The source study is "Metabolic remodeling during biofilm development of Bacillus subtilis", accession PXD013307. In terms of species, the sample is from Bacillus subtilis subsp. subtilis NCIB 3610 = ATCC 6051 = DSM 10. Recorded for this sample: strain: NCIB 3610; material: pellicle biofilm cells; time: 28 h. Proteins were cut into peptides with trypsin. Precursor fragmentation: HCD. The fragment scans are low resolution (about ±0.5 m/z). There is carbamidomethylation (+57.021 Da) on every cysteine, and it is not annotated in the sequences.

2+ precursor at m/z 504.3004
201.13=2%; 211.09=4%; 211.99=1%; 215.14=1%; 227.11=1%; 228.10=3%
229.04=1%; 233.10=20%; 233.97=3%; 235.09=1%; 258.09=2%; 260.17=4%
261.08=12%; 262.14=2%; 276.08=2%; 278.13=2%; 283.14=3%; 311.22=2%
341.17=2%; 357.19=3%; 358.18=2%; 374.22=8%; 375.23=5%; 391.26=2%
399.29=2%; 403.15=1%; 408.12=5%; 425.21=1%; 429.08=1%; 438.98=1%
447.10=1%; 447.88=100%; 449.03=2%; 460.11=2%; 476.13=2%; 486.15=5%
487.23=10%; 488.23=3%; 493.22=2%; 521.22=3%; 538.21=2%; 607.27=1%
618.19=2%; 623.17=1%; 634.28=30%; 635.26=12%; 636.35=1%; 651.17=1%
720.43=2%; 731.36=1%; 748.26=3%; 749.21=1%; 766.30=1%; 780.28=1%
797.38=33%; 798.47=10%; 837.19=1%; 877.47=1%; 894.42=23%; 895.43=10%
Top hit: IPYFLNLK - firm, 99%
PTMs: none
Molecular formula: C51H78N10O11
Precursor error: +1.1 ppm
Intensity explained: 66%
From protein: Polyketide synthase PksL (pksL, Q05470)
Location: 3023-3030
Order not fixed by the main ion series: Y3-F4, L5-N6, L7-K8
Labelled peaks: [(260.17, "y2"), (487.23, "y4"), (797.38, "y6"), (894.42, "y7"), (447.88, "y7^2"), (211.09, "b2"), (521.22, "b4"), (748.26, "b6"), (357.19, "y3-17"), (493.22, "a4"), (634.28, "y5 or b5"), (488.23, "y4 iso1"), (749.21, "b6 iso1"), (798.47, "y6 iso1"), (895.43, "y7 iso1")]